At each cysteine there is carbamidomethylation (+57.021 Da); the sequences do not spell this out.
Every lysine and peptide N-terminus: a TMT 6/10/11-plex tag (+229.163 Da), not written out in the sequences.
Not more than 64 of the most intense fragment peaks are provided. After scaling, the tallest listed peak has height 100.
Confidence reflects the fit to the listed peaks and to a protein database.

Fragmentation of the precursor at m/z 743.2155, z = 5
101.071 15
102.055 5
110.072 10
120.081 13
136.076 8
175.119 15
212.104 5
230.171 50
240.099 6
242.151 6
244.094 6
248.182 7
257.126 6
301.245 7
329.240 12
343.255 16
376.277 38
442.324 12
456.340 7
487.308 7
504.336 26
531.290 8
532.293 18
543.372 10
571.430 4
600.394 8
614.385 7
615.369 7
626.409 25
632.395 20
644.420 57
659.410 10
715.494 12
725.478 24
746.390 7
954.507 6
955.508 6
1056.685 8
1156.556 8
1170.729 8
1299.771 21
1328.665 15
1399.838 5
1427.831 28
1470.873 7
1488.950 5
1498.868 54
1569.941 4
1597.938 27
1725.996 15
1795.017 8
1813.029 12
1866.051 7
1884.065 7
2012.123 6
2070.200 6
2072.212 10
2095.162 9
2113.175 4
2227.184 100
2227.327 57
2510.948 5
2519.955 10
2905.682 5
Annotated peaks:
101.071 → Imm-Q
102.055 → Imm-E
230.171 → intact tag
343.255 → b1
376.277 → y1
456.340 → b2
487.308 → y2-17
504.336 → y2
614.385 → y3-18
615.369 → y3-17
632.395 → y3
1056.685 → b5
1170.729 → b6
1299.771 → b7
1399.838 → a8
1427.831 → b8
1470.873 → a9
1498.868 → b9
1569.941 → a10
1597.938 → b10
1725.996 → b11
1795.017 → b12-18
1813.029 → b12
1866.051 → b13-18
1884.065 → b13
2012.123 → b14
2095.162 → b15-18
2113.175 → b15
ID: LLQDKNEQAVQSAQTIQQLEDQLQQK
Estimated confidence: secure, 99%
Formula: C151[13C]12H274N41[15N]3O53; Calculated monoisotopic mass: 3711.0412 Da; Precursor mass error: -0.0 ppm; Explained intensity: 45%; Backbone bonds with an ion: 16 of 25; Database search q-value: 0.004; Organism: Homo sapiens

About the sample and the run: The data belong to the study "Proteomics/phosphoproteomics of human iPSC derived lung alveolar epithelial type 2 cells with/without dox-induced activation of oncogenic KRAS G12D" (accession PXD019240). Source organism: Homo sapiens. Enzyme: trypsin. Mass spectrometer: Q Exactive HF-X. These are deconvoluted peaks, so an ion of higher charge, the precursor included, can appear at its 1+ m/z.